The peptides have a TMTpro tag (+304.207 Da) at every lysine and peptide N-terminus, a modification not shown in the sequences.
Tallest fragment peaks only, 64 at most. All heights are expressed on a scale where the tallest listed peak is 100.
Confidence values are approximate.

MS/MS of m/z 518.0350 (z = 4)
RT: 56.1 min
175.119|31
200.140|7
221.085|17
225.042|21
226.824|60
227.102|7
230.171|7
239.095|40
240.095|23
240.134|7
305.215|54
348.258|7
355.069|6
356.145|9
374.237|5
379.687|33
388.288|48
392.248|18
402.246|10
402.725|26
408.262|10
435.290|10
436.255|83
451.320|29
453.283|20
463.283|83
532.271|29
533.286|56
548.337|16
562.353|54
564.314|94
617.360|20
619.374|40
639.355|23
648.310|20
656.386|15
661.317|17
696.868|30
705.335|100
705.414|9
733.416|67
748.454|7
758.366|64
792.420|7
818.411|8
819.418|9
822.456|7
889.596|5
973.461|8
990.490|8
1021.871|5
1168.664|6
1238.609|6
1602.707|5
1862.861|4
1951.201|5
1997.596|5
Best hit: MQIDSKPEELDR, high, 99%
Chemical formula: C76[13C]14H151N19[15N]4O29S | Calculated mass: 2068.1120 Da | Explained intensity: 36% | Bonds covered: 8 of 11 | Order taken from the database: S5-K6, E9-D11
Labelled peaks:
175.12 y1
305.22 whole tag
356.15 internal-PEE
379.69 y6²⁺
408.26 a1
436.26 b1
532.27 y4
564.31 b2
639.36 y8²⁺
656.39 b6²⁺
661.32 y5
696.87 y9²⁺
748.45 internal-IDSK
758.37 y6
792.42 b4
Probable co-eluting peptide: SAVGNIGDMQVR/3 at m/z 517.61, with y3 402.25, b2 463.28, y4 533.29, b3 562.35, b4 619.37, y5 648.31, y6 705.34, b5 733.42

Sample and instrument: Cleavage enzyme: trypsin. Measurements were performed with Orbitrap Fusion Lumos as the instrument.